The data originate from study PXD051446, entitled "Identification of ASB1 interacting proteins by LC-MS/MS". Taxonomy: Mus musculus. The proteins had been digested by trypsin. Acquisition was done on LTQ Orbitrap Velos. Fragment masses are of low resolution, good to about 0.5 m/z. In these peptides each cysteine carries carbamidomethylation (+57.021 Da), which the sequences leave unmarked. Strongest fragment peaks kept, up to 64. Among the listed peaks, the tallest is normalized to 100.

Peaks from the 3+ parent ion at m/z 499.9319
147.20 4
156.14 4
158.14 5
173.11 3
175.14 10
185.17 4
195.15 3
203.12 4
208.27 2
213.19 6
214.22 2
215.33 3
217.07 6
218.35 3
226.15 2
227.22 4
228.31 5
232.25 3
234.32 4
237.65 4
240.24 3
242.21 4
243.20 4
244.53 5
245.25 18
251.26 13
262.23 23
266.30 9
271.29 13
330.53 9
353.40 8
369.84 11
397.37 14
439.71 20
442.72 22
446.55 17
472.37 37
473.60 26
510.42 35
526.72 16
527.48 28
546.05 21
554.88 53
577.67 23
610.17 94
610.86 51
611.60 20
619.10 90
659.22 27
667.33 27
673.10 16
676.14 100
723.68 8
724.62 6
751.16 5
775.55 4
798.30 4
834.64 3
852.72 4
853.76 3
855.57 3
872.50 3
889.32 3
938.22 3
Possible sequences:
1) FNQEQQNVILHK (confidence 99%)
PTMs: none
Molecular formula: C66H104N20O20
Calculated monoisotopic mass: 1496.7736 Da
Precursor error: +0.2 ppm
Share of listed intensity explained: 48%
Cleavages seen: 8 of 11
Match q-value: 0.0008
Source protein: Cation channel sperm-associated protein 4 (Catsper4, Q8BVN3)
Location: 385-396
Species: Mus musculus
Precursor neutral mass: 1496.774 Da
Fragment assignments:
147.20 4 y1+
156.14 4 unknown
158.14 5 unknown
173.11 3 unknown
175.14 10 unknown
185.17 4 unknown
195.15 3 unknown
203.12 4 unknown
208.27 2 unknown
213.19 6 unknown
214.22 2 unknown
215.33 3 unknown
217.07 6 unknown
218.35 3 unknown
226.15 2 unknown
227.22 4 unknown
228.31 5 unknown
232.25 3 unknown
234.32 4 a2+
237.65 4 unknown
240.24 3 unknown
242.21 4 unknown
243.20 4 unknown
244.53 5 unknown
245.25 18 b2-NH3+
251.26 13 unknown
262.23 23 b2+
266.30 9 y2-H2O+
271.29 13 unknown
330.53 9 unknown
353.40 8 unknown
369.84 11 unknown
397.37 14 y3+
439.71 20 unknown
442.72 22 unknown
446.55 17 unknown
472.37 37 unknown
473.60 26 unknown
510.42 35 y4+
526.72 16 unknown
527.48 28 unknown
546.05 21 y9-H2O++
554.88 53 y9++
577.67 23 unknown
610.17 94 y10-H2O++
610.86 51 unknown
611.60 20 unknown
619.10 90 y10++
659.22 27 unknown
667.33 27 unknown
673.10 16 unknown
676.14 100 y11++
723.68 8 y6+
724.62 6 unknown
751.16 5 unknown
775.55 4 b6+
798.30 4 unknown
834.64 3 unknown
852.72 4 unknown
853.76 3 unknown
855.57 3 unknown
872.50 3 unknown
889.32 3 b7+
938.22 3 unknown